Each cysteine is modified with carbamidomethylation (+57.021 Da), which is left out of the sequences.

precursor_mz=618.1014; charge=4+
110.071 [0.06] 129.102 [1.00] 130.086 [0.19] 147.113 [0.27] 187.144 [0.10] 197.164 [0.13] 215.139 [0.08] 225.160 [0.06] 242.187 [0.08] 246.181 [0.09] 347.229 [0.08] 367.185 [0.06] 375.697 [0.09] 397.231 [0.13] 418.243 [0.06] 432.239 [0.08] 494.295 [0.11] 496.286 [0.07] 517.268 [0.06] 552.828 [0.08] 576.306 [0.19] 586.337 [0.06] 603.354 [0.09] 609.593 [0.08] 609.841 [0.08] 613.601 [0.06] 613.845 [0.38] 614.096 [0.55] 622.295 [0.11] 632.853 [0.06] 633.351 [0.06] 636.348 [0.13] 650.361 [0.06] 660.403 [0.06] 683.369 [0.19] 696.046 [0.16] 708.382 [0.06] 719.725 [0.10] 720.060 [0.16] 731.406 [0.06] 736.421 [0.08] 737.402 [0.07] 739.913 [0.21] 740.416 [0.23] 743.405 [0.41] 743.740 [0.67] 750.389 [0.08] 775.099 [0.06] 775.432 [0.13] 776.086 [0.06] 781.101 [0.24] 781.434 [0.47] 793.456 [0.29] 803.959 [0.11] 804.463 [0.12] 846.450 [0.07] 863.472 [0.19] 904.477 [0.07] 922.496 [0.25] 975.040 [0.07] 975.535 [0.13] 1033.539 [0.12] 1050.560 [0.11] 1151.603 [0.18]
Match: KLAAHDNLKLTITQEGNKFTVK, very high
Mods: none; Precursor mass error: +0.6 ppm; Bonds covered: 19 of 21; Order not shown by the fragments: G16-K18
Labelled peaks: 129.102 = y1-H2O, 743.740 = y20+++ isotope, 614.096 = precursor-NH3++++ isotope, 781.434 = y21+++ isotope, 743.405 = y20+++, 613.845 = precursor-NH3++++, 793.456 = y7, 147.113 = y1, 922.496 = y8, 781.101 = y21+++, 740.416 = y13++ isotope, 739.913 = y13++, 683.369 = y12++, 863.472 = b8, 130.086 = y1-NH3, 576.306 = y10++, 1151.603 = y10, 696.046 = y18+++, 720.060 = y19+++ isotope, 636.348 = b6, 775.432 = b21+++ isotope, 397.231 = y7++, 975.535 = y17++ isotope, 1033.539 = y9-NH3, 804.463 = y14++ isotope, 1050.560 = y9, 494.295 = y4, 803.959 = y14++, 187.144 = internal-LT-CO, 719.725 = y19+++, 375.697 = b7++, 246.181 = y2, 603.354 = b11++, 215.139 = internal-LT, 432.239 = b8++, 750.389 = b7, 347.229 = y3, 242.187 = b2, 552.828 = b10++, 496.286 = b9++, 975.040 = y17++, 846.450 = b8-NH3, 650.361 = y17+++, 517.268 = y9-NH3++, 367.185 = b7-NH3++, 110.071 = imm(H), 633.351 = y11++ isotope, 775.099 = b21+++, 613.601 = precursor-H2O++++, 731.406 = y13-NH3++, 632.853 = y11++, 225.160 = b2-NH3

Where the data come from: The sample analysed here came from Homo sapiens. Digest: trypsin. The fragmentation method was HCD.